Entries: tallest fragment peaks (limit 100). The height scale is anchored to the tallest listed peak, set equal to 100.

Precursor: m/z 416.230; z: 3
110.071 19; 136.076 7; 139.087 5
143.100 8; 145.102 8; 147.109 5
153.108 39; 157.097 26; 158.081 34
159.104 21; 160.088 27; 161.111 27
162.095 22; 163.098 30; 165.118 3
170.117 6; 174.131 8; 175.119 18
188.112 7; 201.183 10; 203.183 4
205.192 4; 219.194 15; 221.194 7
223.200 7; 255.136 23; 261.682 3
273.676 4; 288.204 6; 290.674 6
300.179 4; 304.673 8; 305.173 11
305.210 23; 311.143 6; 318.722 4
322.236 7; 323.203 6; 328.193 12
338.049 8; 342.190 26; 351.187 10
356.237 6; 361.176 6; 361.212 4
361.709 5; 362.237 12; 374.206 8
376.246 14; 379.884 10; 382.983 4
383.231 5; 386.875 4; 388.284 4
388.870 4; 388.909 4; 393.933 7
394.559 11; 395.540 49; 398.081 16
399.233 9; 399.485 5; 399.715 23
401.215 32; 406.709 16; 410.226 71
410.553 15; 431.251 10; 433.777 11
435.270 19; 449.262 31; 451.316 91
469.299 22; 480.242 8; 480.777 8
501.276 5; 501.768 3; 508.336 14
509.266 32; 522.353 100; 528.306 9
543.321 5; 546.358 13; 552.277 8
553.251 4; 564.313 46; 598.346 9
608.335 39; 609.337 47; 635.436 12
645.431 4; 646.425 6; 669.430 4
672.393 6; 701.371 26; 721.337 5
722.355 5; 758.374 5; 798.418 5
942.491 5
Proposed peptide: [iTRAQ8plex]-GSPHEFIR
Reliability: secure, 99%
Alternatives: none found
Modified residues: an iTRAQ 8-plex tag on the N-terminus
Molecular formula: C49[13C]7H87N16[15N]O15
Explained intensity: 26%
Bond coverage: 7 of 7
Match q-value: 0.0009
Protein's organism: Phaeodactylum tricornutum
Residues whose order the peaks leave open: none
Matched peaks: 110.071 [imm H], 175.119 [y1], 288.204 [y2], 305.210 [intact tag], 342.190 [b4++], 351.187 [y5++], 362.237 [b1], 399.715 [y6++], 406.709 [b5++], 410.226 [parent-H2O+++], 410.553 [parent-NH3+++], 431.251 [b2-H2O], 435.270 [y3], 449.262 [b2], 480.242 [b6++], 528.306 [b3-H2O], 564.313 [y4], 701.371 [y5], 798.418 [y6]

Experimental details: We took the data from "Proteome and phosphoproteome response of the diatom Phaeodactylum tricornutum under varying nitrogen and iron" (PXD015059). In terms of species, the sample is from Phaeodactylum tricornutum. Experimental condition: material: cells. Enzyme used for proteolysis: trypsin. For these measurements the instrument was LTQ Orbitrap Velos.